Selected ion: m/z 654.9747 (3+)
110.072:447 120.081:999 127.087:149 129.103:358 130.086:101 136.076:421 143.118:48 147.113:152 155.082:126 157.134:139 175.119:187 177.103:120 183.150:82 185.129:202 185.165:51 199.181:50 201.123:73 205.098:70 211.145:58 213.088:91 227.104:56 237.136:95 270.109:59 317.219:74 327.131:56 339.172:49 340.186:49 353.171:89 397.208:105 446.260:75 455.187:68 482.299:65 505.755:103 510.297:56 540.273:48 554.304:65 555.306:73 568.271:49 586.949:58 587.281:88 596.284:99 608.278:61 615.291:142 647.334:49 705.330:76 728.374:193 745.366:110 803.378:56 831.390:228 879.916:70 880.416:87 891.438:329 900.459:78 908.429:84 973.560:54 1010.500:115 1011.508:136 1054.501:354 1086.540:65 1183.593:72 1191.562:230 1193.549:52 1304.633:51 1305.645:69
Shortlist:
* FGPGDGQLHYYLYNYR | 99%
PTMs: none; Elemental formula: C93H123N23O25; Calculated mass: 1961.9060 Da; Measured neutral mass: 1961.902 Da; Stretches of unproven order: G4-D5, G6-Q7, Y13-Y15
Peak annotations: 110.072 -> H immonium | 120.081 -> F immonium | 127.087 -> internal GP-CO | 136.076 -> Y immonium | 155.082 -> internal GP | 175.119 -> y1 | 177.103 -> a2 | 205.098 -> b2 | 270.109 -> internal PGD | 327.131 -> internal GPGD | 455.187 -> internal PGDGQ | 568.271 -> internal PGDGQL | 586.949 -> y14 3+ | 587.281 -> y14 3+ isotope | 596.284 -> y8 2+ | 615.291 -> y4 | 728.374 -> y5 | 745.366 -> y11 2+ | 831.390 -> y13 2+ | 879.916 -> y14 2+ | 880.416 -> y14 2+ isotope | 891.438 -> y6 | 908.429 -> y15 2+ | 1054.501 -> y7 | 1191.562 -> y8 | 1304.633 -> y9 | 1305.645 -> y9 isotope

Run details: Origin (species): Triticum aestivum. Sample conditions: material: protoplasts; genotype: transient expression of TaSGT1-GFP; treatment: bait TaSGT1-GFP; time: 16 h after transfection; extract: immunoprecipitation eluate. Proteolytic enzyme: trypsin. The peptide ions were fragmented by HCD.